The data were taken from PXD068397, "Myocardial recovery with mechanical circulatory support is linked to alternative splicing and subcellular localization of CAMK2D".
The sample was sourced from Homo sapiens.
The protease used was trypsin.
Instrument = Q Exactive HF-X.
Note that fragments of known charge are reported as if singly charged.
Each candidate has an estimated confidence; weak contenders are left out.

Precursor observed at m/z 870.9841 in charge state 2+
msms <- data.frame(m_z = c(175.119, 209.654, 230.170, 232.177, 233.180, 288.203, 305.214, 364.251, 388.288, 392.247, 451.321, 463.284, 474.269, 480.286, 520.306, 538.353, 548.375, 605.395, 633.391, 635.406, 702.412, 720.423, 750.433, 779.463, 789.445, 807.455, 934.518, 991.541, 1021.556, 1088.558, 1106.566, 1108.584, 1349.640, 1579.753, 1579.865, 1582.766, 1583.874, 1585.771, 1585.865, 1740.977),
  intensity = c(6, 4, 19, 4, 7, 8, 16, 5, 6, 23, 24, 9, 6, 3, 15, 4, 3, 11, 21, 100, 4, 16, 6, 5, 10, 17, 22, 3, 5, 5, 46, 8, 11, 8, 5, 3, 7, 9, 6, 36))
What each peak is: 635.41 = y3; 1106.57 = b9; 1740.98 = p; 451.32 = y1; 392.25 = b1; 934.52 = y6; 633.39 = b4; 807.46 = b6; 720.42 = b5; 305.21 = tag ion; 520.31 = b3; 605.40 = a4; 789.45 = b6-H2O; 463.28 = b2; 1108.58 = y8; 750.43 = y4; 779.46 = a6; 1021.56 = y7; 364.25 = a1; 1088.56 = b9-H2O; 538.35 = y2; 702.41 = b5-H2O; 991.54 = b8
Ranked matches:
1. (tmtpro)-SAGLSSPSDPSK(tmtpro), 0.99
Modifications: a TMTpro tag on the N-terminus and a TMTpro tag on K12
Precursor error: -0.8 ppm
Explained intensity: 78%
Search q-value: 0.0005
From protein: Titin (TTN, Q8WZ42)
Location: 28763-28774
Precursor neutral mass: 1739.954 Da
Cleavage: one end was not made by the enzyme